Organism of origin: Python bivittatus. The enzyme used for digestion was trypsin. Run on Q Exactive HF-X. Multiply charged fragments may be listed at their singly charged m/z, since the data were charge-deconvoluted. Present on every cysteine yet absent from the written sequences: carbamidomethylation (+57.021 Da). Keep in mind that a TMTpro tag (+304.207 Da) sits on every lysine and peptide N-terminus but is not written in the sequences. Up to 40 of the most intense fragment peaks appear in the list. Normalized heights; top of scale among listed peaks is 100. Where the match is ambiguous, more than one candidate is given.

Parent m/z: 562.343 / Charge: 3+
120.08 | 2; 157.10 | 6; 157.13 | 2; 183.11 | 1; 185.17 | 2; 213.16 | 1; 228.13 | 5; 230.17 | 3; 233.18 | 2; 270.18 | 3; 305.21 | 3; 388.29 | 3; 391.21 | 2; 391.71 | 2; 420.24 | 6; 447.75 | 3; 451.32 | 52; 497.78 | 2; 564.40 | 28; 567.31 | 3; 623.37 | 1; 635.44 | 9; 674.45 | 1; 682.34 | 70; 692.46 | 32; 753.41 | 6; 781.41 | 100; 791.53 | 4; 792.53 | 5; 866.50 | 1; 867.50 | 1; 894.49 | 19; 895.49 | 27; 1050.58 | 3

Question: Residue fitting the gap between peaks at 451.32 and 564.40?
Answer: The gap equals 113.08 and corresponds to leucine or isoleucine (L/I), which has a residue mass of 113.08.

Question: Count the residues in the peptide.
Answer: It contains 10 residues.

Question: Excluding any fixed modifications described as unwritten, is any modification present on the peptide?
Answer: No modification to report.

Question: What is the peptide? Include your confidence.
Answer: DFDVIVGALK, probability 99%

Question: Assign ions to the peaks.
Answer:
- 451.32: y_1
- 564.40: y_2
- 635.44: y_3
- 692.46: y_4
- 791.53: y_5
- 420.24: b_1
- 567.31: b_2
- 682.34: b_3
- 781.41: b_4
- 894.49: b_5
- 1050.58: b_7
- 674.45: y_4-H2O
- 753.41: a_4
- 866.50: a_5
- 157.10: int VG
- 185.17: int VI-CO
- 213.16: int VI
- 228.13: int VGA
- 270.18: int IVG
- 120.08: imm. F
- 305.21: tag ion
- 867.50: a_5 iso1